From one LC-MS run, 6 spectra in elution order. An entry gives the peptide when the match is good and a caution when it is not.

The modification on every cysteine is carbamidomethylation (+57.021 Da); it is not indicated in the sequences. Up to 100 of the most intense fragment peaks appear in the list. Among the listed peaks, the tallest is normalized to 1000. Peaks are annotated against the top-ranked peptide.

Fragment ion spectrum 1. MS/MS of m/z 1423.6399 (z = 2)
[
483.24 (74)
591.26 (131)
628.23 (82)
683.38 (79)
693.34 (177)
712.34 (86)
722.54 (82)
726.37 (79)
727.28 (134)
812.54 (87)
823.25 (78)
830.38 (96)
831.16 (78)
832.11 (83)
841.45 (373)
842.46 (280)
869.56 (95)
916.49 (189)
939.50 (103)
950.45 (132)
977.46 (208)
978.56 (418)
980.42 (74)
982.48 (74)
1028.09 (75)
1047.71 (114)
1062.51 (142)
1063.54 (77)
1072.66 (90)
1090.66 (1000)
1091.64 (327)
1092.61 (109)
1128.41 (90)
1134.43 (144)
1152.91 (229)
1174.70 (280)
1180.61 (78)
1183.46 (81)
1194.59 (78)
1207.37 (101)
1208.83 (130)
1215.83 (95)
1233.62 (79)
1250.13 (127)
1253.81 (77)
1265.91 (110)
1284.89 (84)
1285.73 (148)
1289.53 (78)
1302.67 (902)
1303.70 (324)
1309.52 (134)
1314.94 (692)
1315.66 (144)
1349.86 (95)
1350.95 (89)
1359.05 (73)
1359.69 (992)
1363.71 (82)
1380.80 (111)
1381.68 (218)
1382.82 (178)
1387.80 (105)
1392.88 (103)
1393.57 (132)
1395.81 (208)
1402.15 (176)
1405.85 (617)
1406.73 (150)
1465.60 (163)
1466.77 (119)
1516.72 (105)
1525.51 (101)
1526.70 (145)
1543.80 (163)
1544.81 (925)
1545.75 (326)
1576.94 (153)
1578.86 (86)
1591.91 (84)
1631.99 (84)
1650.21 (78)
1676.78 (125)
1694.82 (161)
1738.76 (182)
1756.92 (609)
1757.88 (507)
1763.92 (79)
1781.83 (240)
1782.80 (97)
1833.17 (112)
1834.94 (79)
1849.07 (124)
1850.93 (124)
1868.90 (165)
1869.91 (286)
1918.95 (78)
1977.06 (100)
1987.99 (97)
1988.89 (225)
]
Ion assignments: 483.24 b_4, 693.34 y_6, 726.37 b_6, 812.54 y_7-H2O or b_14-H2O^2, 823.25 b_7-H2O, 830.38 y_7, 841.45 b_7, 950.45 a_8, 977.46 y_8, 978.56 b_8, 1072.66 y_9-H2O, 1090.66 y_9, 1091.64 y_9 iso1, 1134.43 b_10-H2O, 1253.81 b_11, 1285.73 y_11-NH3, 1289.53 y_22^2, 1302.67 y_11, 1303.70 y_11 iso1, 1363.71 b_12-H2O, 1381.68 b_12, 1382.82 b_12 iso1, 1465.60 y_12, 1466.77 y_12 iso1, 1526.70 b_13-H2O, 1544.81 b_13, 1545.75 b_13 iso1, 1676.78 y_14-H2O, 1694.82 y_14, 1738.76 b_15-H2O, 1756.92 b_15, 1757.88 b_15 iso1, 1763.92 y_15-H2O, 1781.83 y_15, 1782.80 y_15 iso1, 1850.93 y_16-H2O, 1868.90 y_16, 1869.91 b_16, 1987.99 y_17-H2O, 1988.89 y_17-NH3 or a_17
Proposed sequence: HMTIWGN(+0.98)HSSTQYPDLFHTEVCGK
Match confidence: good
Competing matches: none close
Theoretical neutral mass: 2845.2588 Da
Neutral mass: 2845.265 Da

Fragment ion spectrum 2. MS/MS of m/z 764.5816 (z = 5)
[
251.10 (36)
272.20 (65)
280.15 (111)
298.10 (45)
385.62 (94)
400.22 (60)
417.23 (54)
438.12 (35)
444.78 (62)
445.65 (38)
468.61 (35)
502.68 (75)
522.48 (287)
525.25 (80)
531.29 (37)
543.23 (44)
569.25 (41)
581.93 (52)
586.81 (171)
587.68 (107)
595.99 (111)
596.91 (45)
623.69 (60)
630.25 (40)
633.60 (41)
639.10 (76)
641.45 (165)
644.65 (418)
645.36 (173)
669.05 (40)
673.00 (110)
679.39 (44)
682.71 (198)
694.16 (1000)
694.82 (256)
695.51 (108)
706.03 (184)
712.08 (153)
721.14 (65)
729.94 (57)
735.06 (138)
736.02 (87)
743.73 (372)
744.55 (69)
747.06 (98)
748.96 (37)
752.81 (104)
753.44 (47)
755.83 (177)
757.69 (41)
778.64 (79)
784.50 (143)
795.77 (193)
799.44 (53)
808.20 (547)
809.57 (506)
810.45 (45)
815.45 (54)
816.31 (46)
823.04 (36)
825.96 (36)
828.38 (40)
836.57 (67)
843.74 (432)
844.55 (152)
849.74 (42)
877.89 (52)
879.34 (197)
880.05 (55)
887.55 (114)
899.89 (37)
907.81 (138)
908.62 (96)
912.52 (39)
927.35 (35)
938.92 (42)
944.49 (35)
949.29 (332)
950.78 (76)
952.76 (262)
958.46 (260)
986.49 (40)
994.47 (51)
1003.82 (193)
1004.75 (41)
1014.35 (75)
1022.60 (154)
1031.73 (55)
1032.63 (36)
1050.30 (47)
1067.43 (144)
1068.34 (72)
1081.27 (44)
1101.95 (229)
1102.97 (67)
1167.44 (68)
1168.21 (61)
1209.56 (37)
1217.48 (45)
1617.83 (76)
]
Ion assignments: 525.25 y_4, 595.99 b_10^2, 644.65 y_11^2, 694.16 y_12^2, 743.73 y_13^2 or b_13-H2O^2, 752.81 b_13^2, 808.20 y_14^2, 809.57 b_14^2, 879.34 y_16^2, 907.81 b_16^2, 986.49 b_9-H2O, 1003.82 y_18^2, 1022.60 b_18-H2O^2, 1031.73 b_18^2, 1067.43 b_19^2, 1101.95 y_20^2, 1617.83 b_14
Proposed sequence: N(+0.98)GVHTLDHEWAENLPVTFAAEVVDEPGN(+0.98)HIPRPR
Match confidence: tentative
Competing matches: N(+0.98)GVHTLDHEWAENLPVTFAAEVVDEPGNHIPRPR as its M+1 isotope (speculative); N(+0.98)GVHTLDHEWAEN(+0.98)LPVTFAAEVVDEPGNHIPRPR (speculative)
Organism: Cutibacterium granulosum
Neutral mass: 3817.872 Da

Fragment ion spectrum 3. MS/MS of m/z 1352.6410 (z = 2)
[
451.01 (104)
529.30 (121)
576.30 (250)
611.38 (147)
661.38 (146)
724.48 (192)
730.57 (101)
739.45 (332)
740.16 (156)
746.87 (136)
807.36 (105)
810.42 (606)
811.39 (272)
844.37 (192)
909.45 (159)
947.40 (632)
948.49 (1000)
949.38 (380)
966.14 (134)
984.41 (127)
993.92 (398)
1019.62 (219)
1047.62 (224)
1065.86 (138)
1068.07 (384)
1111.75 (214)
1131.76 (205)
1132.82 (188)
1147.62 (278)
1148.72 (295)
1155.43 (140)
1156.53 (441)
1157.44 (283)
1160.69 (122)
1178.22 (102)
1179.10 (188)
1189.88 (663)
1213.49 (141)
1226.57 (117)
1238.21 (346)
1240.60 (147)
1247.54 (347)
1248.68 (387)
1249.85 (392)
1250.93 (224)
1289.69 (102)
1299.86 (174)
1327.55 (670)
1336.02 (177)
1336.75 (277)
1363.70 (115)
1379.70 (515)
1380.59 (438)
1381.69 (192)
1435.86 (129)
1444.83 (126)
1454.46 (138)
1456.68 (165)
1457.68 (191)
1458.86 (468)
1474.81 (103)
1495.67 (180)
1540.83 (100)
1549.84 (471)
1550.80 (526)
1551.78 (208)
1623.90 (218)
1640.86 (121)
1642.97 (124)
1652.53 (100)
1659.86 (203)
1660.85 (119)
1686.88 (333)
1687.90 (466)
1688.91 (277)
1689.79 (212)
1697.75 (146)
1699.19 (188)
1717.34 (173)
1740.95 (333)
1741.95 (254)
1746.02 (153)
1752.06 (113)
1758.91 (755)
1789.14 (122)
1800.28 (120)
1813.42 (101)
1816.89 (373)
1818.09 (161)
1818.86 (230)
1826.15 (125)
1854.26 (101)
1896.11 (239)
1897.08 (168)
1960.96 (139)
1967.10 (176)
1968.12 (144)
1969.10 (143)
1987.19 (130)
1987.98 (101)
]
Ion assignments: 576.30 y_5, 739.45 y_6, 810.42 y_7, 811.39 y_7 iso1, 947.40 y_8, 993.92 y_18^2, 1131.76 y_20^2, 1147.62 y_10, 1248.68 y_11, 1379.70 y_12, 1380.59 y_12 iso1, 1456.68 b_13, 1474.81 y_13-H2O, 1540.83 b_14-NH3, 1549.84 y_14, 1550.80 y_14 iso1, 1640.86 b_15-H2O, 1686.88 y_15
Proposed sequence: VLN(+0.98)DEFGIEHGIMTTVHAYTGDQR
Match confidence: tentative
Competing matches: VLNDEFGIEHGIMTTVHAYTGDQ(+0.98)R (speculative)
Positional isomers that this scan does not fully resolve.
Neutral mass: 2703.267 Da

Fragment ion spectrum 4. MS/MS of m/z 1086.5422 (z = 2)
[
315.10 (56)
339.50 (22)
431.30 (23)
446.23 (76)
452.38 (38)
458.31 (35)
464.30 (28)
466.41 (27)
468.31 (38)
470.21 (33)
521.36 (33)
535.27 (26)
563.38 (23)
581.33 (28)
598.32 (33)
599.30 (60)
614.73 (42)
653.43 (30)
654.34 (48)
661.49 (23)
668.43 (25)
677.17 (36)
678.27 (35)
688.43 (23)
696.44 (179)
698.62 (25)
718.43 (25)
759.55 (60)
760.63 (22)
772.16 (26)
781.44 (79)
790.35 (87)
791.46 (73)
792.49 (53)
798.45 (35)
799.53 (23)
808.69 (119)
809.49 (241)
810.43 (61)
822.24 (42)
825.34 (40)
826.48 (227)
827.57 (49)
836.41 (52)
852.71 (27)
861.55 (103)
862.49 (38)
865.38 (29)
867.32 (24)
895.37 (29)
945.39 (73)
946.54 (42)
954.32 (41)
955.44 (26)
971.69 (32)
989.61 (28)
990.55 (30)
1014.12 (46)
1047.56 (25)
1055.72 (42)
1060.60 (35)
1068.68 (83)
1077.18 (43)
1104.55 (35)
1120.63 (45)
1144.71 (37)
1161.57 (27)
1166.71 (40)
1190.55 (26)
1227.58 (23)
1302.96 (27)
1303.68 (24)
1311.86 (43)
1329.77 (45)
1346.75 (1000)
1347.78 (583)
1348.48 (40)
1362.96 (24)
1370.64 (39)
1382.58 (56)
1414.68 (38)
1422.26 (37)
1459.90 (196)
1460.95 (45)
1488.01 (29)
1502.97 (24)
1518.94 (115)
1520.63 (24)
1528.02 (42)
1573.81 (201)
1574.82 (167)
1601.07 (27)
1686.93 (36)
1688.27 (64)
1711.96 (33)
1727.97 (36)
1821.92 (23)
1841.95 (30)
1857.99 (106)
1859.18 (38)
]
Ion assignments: 315.10 y_3, 446.23 y_4, 458.31 a_5, 468.31 b_5-H2O, 581.33 b_6-H2O, 599.30 b_6, 696.44 b_7-NH3, 790.35 y_8, 798.45 a_8, 808.69 b_8-H2O, 809.49 b_8-NH3, 810.43 b_8-NH3 iso1, 826.48 b_8, 827.57 b_8 iso1, 861.55 y_9, 862.49 y_9 iso1, 989.61 y_10, 1120.63 y_11, 1166.71 b_11-NH3, 1346.75 y_13, 1347.78 y_13 iso1, 1382.58 b_13, 1459.90 y_14, 1460.95 y_14 iso1, 1573.81 y_15, 1574.82 y_15 iso1, 1686.93 y_16, 1857.99 b_18, 1859.18 b_18 iso1
Proposed sequence: AGLN(+0.98)EINLPEMQAGSSIMPAK
Match confidence: fair
Competing matches: AGLNEIN(+0.98)LPEMQAGSSIMPAK (speculative)
Positional isomers that this scan does not fully resolve.
Organism: Cutibacterium granulosum
Neutral mass: 2171.070 Da

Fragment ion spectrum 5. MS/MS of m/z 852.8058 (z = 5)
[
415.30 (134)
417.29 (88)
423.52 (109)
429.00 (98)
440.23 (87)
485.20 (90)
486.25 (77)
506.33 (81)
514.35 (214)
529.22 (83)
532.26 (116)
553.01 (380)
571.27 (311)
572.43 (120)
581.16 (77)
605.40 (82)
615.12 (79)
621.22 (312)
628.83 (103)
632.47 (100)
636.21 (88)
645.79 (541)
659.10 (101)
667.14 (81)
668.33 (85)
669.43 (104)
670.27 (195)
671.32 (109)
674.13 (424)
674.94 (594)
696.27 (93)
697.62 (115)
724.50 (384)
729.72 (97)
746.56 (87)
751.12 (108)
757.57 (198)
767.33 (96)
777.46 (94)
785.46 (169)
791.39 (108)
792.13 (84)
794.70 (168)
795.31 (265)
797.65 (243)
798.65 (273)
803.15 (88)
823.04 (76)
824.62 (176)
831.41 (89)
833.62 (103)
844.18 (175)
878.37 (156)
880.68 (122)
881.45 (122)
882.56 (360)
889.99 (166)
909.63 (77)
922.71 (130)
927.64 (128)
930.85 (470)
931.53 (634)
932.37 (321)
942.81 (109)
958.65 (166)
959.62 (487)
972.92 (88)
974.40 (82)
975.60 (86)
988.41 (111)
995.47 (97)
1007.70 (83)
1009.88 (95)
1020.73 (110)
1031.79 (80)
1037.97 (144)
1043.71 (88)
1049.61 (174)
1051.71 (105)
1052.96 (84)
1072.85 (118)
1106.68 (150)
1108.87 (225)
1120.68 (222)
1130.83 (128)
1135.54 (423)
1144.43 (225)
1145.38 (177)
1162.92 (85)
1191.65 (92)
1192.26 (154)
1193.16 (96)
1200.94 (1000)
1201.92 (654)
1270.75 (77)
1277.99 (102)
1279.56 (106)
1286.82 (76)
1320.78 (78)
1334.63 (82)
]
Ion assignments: 417.29 y_4, 553.01 y_10^2, 645.79 y_12^2, 795.31 b_8, 831.41 y_7, 882.56 y_17^2, 930.85 y_18^2, 1037.97 y_20^2, 1200.94 b_22^2
Proposed sequence: IAPGAHFTMGGLWVNYDHMSTIPGLFVGGEASN(+0.98)NYHGANR
Match confidence: tentative
Competing matches: IAPGAHFTMGGLWVNYDHMSTIPGLFVGGEASNN(+0.98)YHGANR (speculative); IAPGAHFTMGGLWVNYDHMSTIPGLFVGGEASNNYHGAN(+0.98)R (speculative)
Positional isomers that this scan does not fully resolve.
Neutral mass: 4258.993 Da

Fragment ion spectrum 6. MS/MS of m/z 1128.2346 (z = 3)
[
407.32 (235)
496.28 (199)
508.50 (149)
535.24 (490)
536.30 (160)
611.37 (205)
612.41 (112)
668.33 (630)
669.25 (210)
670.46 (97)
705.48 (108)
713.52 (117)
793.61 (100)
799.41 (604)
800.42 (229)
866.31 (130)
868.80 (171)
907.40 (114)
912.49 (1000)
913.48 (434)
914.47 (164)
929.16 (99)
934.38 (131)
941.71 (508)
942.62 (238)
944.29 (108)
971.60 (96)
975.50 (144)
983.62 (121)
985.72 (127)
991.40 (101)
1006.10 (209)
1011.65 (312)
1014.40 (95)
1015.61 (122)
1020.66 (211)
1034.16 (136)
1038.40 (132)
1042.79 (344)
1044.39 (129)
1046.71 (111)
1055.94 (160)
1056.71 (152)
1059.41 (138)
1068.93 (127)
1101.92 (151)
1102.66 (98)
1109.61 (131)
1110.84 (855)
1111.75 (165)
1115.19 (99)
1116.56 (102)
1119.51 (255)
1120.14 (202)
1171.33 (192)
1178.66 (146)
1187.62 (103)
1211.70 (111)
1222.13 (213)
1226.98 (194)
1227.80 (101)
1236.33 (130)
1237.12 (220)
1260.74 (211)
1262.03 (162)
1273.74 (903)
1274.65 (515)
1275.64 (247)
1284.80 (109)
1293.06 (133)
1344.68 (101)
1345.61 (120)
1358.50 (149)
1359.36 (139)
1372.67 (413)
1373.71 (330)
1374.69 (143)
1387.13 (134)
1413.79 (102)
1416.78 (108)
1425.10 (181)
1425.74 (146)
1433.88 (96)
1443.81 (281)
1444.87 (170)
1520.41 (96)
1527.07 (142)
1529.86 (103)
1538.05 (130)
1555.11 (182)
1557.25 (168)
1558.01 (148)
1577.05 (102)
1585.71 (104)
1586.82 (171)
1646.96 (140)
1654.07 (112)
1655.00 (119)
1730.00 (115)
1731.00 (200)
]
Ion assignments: 496.28 y_4, 535.24 b_5, 536.30 b_5 iso1, 611.37 y_5, 668.33 y_6, 669.25 y_6 iso1, 799.41 y_7, 800.42 y_7 iso1, 912.49 y_8, 913.48 y_8 iso1, 941.71 b_9, 942.62 b_9 iso1, 971.60 y_18^2, 1006.10 b_20^2, 1011.65 y_9, 1042.79 b_10, 1055.94 b_21^2, 1109.61 y_10-NH3, 1171.33 y_22^2, 1236.33 b_24^2, 1273.74 y_11, 1274.65 y_11 iso1, 1293.06 b_25^2, 1358.50 b_26^2, 1372.67 y_12, 1373.71 y_12 iso1, 1387.13 b_27^2, 1425.10 y_27^2, 1425.74 y_13-H2O, 1443.81 y_13, 1444.87 y_13 iso1, 1654.07 b_16, 1655.00 b_16 iso1, 1730.00 y_16
Proposed sequence: KDAGYPPLVTPSSQIVGTQAVFN(+0.98)VLMGN(+0.98)GEYK
Match confidence: firm
Competing matches: none close
Theoretical neutral mass: 3381.6803 Da
Organism: Cutibacterium granulosum
Neutral mass: 3381.682 Da

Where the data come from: Material from Cutibacterium granulosum DSM 20700 was analysed. Cleavage enzyme: trypsin. Precursors were fragmented using CID; instrument: Orbitrap Fusion Lumos. Fragment masses are of low resolution, good to about 0.5 m/z.